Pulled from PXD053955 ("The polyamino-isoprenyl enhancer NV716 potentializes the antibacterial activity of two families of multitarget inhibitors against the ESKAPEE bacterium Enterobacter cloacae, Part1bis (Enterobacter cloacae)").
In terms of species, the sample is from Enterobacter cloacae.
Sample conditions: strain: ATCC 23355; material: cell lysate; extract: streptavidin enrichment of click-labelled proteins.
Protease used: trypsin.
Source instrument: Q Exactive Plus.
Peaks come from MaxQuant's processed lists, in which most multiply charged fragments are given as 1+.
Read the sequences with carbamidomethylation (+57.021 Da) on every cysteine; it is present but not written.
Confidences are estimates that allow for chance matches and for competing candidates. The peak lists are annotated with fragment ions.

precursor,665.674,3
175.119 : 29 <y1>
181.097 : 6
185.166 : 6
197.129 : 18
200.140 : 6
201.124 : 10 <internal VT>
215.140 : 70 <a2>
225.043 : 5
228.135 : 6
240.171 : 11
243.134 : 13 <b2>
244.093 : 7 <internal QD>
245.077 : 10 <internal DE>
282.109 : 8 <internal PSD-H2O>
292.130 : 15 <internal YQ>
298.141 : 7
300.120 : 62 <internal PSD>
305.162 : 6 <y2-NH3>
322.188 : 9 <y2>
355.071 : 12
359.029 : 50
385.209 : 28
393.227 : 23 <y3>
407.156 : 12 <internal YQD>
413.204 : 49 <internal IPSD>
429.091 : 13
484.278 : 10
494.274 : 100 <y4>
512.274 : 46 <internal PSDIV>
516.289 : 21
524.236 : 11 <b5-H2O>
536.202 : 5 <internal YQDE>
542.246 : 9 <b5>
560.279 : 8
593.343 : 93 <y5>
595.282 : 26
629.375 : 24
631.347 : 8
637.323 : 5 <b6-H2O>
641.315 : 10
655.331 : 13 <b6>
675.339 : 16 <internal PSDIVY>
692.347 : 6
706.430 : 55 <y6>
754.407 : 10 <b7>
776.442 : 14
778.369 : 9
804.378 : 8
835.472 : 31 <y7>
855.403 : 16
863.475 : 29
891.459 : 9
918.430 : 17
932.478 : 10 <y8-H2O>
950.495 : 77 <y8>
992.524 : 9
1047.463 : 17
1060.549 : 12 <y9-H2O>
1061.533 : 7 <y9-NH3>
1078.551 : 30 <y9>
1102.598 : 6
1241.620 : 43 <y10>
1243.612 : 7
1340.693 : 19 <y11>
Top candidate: EIPSDIVYQDELVTAFR, probability 99%
Chemical formula: C90H139N21O30
Intensity explained: 68%
Backbone bonds with an ion: 13 of 16
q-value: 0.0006
Observed mass: 1994.000 Da
Stretches of unproven order: E1-I2, P3-D5